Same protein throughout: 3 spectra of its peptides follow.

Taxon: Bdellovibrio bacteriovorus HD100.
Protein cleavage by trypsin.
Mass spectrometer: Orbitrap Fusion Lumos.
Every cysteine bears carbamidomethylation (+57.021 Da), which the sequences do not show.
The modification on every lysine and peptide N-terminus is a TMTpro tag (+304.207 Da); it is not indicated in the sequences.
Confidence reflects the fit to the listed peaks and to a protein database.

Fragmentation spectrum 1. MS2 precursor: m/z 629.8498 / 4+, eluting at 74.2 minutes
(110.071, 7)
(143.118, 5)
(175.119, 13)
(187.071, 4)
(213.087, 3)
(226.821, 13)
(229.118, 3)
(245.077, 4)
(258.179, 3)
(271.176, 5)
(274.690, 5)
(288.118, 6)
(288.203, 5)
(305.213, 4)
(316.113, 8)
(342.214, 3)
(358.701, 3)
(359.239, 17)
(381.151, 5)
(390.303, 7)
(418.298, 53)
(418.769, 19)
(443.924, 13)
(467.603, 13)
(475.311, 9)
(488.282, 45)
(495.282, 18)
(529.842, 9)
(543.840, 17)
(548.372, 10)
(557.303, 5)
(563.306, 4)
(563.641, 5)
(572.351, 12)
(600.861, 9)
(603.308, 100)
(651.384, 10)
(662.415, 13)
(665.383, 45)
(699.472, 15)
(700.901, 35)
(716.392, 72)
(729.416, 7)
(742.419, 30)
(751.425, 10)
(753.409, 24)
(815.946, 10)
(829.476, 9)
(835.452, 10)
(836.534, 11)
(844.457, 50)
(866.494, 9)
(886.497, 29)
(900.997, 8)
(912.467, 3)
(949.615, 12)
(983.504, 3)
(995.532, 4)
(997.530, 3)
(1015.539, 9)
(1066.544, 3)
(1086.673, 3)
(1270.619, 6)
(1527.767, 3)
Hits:
  IPIAHLHGGEATEGLIDEAIR [secure, 99%]
Peak labels:
(110.071, 7) = imm. H
(143.118, 5) = unassigned
(175.119, 13) = y1
(187.071, 4) = int(GE)
(213.087, 3) = unassigned
(226.821, 13) = unassigned
(229.118, 3) = int(ID)
(245.077, 4) = int(DE)
(258.179, 3) = unassigned
(271.176, 5) = y2-NH3
(274.690, 5) = unassigned
(288.118, 6) = int(TEG)
(288.203, 5) = y2
(305.213, 4) = tag ion
(316.113, 8) = int(DEA)
(342.214, 3) = y3-NH3
(358.701, 3) = y6^2
(359.239, 17) = y3
(381.151, 5) = int(HGGE)
(390.303, 7) = a1
(418.298, 53) = b1
(418.769, 19) = b5^2
(443.924, 13) = b10^3
(467.603, 13) = b11^3
(475.311, 9) = b6^2
(488.282, 45) = y4
(495.282, 18) = unassigned
(529.842, 9) = unassigned
(543.840, 17) = b7^2
(548.372, 10) = unassigned
(557.303, 5) = unassigned
(563.306, 4) = b14^3
(563.641, 5) = b14^3+i
(572.351, 12) = b8^2
(600.861, 9) = b9^2
(603.308, 100) = y5
(651.384, 10) = unassigned
(662.415, 13) = unassigned
(665.383, 45) = b10^2
(699.472, 15) = b4
(700.901, 35) = b11^2
(716.392, 72) = y6
(729.416, 7) = unassigned
(742.419, 30) = b12-H2O^2
(751.425, 10) = b12^2
(753.409, 24) = unassigned
(815.946, 10) = b13^2
(829.476, 9) = y7
(835.452, 10) = b14-H2O^2
(836.534, 11) = b5
(844.457, 50) = b14^2
(866.494, 9) = unassigned
(886.497, 29) = y8
(900.997, 8) = b15^2
(912.467, 3) = unassigned
(949.615, 12) = b6
(983.504, 3) = unassigned
(995.532, 4) = unassigned
(997.530, 3) = y9-H2O
(1015.539, 9) = y9
(1066.544, 3) = unassigned
(1086.673, 3) = b7
(1270.619, 6) = unassigned
(1527.767, 3) = unassigned
Probably co-isolated: YDGLIETMGGPK/3 at m/z 630.35, with y2 548.372 | y4 662.415 | b4 753.409 | b5 866.494 | b6 995.532

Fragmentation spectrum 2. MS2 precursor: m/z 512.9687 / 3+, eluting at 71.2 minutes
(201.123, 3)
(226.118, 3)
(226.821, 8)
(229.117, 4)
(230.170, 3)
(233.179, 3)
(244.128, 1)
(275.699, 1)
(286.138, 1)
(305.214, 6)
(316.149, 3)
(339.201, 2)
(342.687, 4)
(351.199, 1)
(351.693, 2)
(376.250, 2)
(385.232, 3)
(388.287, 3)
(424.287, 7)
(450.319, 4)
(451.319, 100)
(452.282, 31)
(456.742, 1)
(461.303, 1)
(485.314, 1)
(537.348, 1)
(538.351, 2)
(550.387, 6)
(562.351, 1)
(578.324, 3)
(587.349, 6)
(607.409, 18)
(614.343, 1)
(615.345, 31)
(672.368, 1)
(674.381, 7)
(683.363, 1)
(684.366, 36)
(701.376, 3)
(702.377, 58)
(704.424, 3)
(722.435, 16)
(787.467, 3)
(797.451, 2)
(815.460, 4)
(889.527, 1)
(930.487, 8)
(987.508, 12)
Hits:
  FYSIDGVK [secure, 99%]
Peak labels:
(201.123, 3) = int(SI)
(226.118, 3) = unassigned
(226.821, 8) = unassigned
(229.117, 4) = int(ID)
(230.170, 3) = unassigned
(233.179, 3) = unassigned
(244.128, 1) = unassigned
(275.699, 1) = y2^2
(286.138, 1) = int(IDG)
(305.214, 6) = tag ion
(316.149, 3) = int(SID)
(339.201, 2) = unassigned
(342.687, 4) = unassigned
(351.199, 1) = unassigned
(351.693, 2) = unassigned
(376.250, 2) = unassigned
(385.232, 3) = unassigned
(388.287, 3) = unassigned
(424.287, 7) = a1
(450.319, 4) = unassigned
(451.319, 100) = y1
(452.282, 31) = b1
(456.742, 1) = unassigned
(461.303, 1) = unassigned
(485.314, 1) = unassigned
(537.348, 1) = unassigned
(538.351, 2) = unassigned
(550.387, 6) = y2
(562.351, 1) = unassigned
(578.324, 3) = unassigned
(587.349, 6) = a2
(607.409, 18) = y3
(614.343, 1) = unassigned
(615.345, 31) = b2
(672.368, 1) = unassigned
(674.381, 7) = a3
(683.363, 1) = unassigned
(684.366, 36) = b3-H2O
(701.376, 3) = unassigned
(702.377, 58) = b3
(704.424, 3) = y4-H2O
(722.435, 16) = y4
(787.467, 3) = a4
(797.451, 2) = b4-H2O
(815.460, 4) = b4
(889.527, 1) = unassigned
(930.487, 8) = b5
(987.508, 12) = b6

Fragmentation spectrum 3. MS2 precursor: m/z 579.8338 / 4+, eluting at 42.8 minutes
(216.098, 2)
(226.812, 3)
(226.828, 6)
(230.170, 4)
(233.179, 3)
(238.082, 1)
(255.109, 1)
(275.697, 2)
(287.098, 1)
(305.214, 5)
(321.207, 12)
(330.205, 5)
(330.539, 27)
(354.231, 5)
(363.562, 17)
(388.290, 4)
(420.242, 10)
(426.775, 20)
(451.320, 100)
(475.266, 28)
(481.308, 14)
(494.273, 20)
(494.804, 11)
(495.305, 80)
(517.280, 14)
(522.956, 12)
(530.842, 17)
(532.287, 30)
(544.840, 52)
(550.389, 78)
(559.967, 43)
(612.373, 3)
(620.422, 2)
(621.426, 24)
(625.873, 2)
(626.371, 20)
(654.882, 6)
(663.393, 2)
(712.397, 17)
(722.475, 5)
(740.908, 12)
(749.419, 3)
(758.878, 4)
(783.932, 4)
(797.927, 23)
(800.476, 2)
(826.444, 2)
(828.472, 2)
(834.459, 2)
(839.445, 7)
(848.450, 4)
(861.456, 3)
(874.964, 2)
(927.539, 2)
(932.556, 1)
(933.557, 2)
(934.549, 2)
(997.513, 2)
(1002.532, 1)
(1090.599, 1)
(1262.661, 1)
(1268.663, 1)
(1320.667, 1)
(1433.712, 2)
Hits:
  DKHVYGDGNTAVK [secure, 99%]
Peak labels:
(216.098, 2) = int(NT)
(226.812, 3) = unassigned
(226.828, 6) = unassigned
(230.170, 4) = unassigned
(233.179, 3) = unassigned
(238.082, 1) = unassigned
(255.109, 1) = unassigned
(275.697, 2) = y2^2
(287.098, 1) = int(DGN)
(305.214, 5) = tag ion
(321.207, 12) = unassigned
(330.205, 5) = unassigned
(330.539, 27) = b3^3
(354.231, 5) = unassigned
(363.562, 17) = b4^3
(388.290, 4) = unassigned
(420.242, 10) = b1
(426.775, 20) = b2^2
(451.320, 100) = y1
(475.266, 28) = b7^3
(481.308, 14) = unassigned
(494.273, 20) = b8^3
(494.804, 11) = unassigned
(495.305, 80) = b3^2
(517.280, 14) = unassigned
(522.956, 12) = unassigned
(530.842, 17) = unassigned
(532.287, 30) = b9^3
(544.840, 52) = b4^2
(550.389, 78) = y2
(559.967, 43) = unassigned
(612.373, 3) = unassigned
(620.422, 2) = unassigned
(621.426, 24) = y3
(625.873, 2) = unassigned
(626.371, 20) = b5^2
(654.882, 6) = b6^2
(663.393, 2) = unassigned
(712.397, 17) = b7^2
(722.475, 5) = y4
(740.908, 12) = b8^2
(749.419, 3) = unassigned
(758.878, 4) = unassigned
(783.932, 4) = unassigned
(797.927, 23) = b9^2
(800.476, 2) = unassigned
(826.444, 2) = unassigned
(828.472, 2) = unassigned
(834.459, 2) = unassigned
(839.445, 7) = b10-H2O^2
(848.450, 4) = b10^2
(861.456, 3) = unassigned
(874.964, 2) = b11-H2O^2
(927.539, 2) = unassigned
(932.556, 1) = unassigned
(933.557, 2) = unassigned
(934.549, 2) = unassigned
(997.513, 2) = unassigned
(1002.532, 1) = unassigned
(1090.599, 1) = unassigned
(1262.661, 1) = unassigned
(1268.663, 1) = unassigned
(1320.667, 1) = unassigned
(1433.712, 2) = unassigned

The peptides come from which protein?
Putative UDP-N-acetylglucosamine-2-epimerase NeuC (neuC, Q6MMF3).

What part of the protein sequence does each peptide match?
IPIAHLHGGEATEGLIDEAIR (120-140), DKHVYGDGNTAVK (353-365), FYSIDGVK (383-390).

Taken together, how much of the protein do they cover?
Out of 390 residues, 42; that is 11%.